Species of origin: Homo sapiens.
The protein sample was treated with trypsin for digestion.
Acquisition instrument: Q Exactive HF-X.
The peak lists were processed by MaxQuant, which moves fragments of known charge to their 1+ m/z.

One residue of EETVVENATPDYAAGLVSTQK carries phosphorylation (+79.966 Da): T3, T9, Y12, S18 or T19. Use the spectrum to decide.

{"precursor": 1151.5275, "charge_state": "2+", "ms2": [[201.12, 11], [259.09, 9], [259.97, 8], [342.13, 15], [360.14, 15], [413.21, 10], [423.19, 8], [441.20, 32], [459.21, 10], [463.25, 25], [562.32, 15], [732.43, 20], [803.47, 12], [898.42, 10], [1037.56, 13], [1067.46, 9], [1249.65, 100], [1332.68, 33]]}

The evidence from y10 at 1037.56 and y12 at 1249.65 fits T9 and not Y12. Placement on T9 fits b3 at 360.14 and b4 at 459.21; placement on T3 does not. Fits T9, not S18: y4 at 463.25, y7 at 732.43 and y12 at 1249.65. T9 carries the modification: EETVVENAT(ph)PDYAAGLVSTQK.

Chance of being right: 0.99
Peak assignments: 1249.65: y12, 1332.68: y13-H3PO4, 441.20: b4-H2O, 463.25: y4, 732.43: y7, 562.32: y5, 342.13: b3-H2O, 360.14: b3, 1037.56: y10, 803.47: y8, 201.12: internal TV, 459.21: b4, 259.09: b2